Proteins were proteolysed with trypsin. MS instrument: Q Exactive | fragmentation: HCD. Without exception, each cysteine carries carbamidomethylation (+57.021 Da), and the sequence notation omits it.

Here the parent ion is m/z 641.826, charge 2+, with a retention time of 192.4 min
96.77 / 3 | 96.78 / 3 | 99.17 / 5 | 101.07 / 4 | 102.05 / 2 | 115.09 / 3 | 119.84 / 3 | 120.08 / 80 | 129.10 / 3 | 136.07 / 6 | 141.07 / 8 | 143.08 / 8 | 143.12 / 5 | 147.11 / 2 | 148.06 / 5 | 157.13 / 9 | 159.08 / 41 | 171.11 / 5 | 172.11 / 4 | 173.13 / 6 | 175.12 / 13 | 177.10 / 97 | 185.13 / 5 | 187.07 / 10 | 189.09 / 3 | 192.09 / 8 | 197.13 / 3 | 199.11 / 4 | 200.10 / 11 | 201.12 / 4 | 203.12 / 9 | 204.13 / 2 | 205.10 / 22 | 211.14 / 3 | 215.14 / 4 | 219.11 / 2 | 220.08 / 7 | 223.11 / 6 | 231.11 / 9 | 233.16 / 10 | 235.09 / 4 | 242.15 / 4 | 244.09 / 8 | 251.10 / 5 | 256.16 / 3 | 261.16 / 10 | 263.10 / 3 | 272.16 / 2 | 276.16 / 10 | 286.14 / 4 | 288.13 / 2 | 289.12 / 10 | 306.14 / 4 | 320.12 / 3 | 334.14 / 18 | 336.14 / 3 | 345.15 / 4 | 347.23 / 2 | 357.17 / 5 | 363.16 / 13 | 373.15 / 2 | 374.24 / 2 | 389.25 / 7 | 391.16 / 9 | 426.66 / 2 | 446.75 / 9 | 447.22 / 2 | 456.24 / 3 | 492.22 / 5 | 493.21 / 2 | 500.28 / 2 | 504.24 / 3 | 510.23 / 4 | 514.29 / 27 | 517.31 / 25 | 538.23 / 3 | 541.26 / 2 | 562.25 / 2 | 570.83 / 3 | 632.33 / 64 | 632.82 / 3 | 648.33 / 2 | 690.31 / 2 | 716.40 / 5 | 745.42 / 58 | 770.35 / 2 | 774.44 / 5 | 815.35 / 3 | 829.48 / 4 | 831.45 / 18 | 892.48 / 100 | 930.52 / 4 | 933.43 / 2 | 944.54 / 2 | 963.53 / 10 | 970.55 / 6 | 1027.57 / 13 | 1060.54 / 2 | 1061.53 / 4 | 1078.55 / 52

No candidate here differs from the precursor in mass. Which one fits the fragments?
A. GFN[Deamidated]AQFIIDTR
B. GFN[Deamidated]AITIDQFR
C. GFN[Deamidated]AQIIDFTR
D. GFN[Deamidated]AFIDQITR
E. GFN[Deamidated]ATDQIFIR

D, sequence GFN[Deamidated]AFIDQITR.

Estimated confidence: very high, 99%
Fragment assignments: 101.07 = imm. Q; 120.08 = imm. F; 159.08 = int N[Deamidated]A-CO; 175.12 = y1; 177.10 = a2; 187.07 = int N[Deamidated]A; 197.13 = int IT-H2O; 205.10 = b2; 215.14 = int IT; 219.11 = int AF; 233.16 = int FI-CO; 242.15 = int QI; 244.09 = int DQ; 261.16 = int FI; 263.10 = int FN[Deamidated]; 276.16 = y2; 320.12 = b3; 334.14 = int FN[Deamidated]A; 357.17 = int IDQ; 363.16 = a4; 373.15 = b4-H2O; 389.25 = y3; 391.16 = b4; 446.75 = y7^2; 447.22 = int N[Deamidated]AFI; 500.28 = y4-NH3; 504.24 = int FIDQ; 510.23 = a5; 517.31 = y4; 538.23 = b5; 632.33 = y5; 632.82 = precursor-H2O^2; 745.42 = y6; 892.48 = y7; 963.53 = y8; 1060.54 = y9-H2O; 1061.53 = y9-NH3; 1078.55 = y9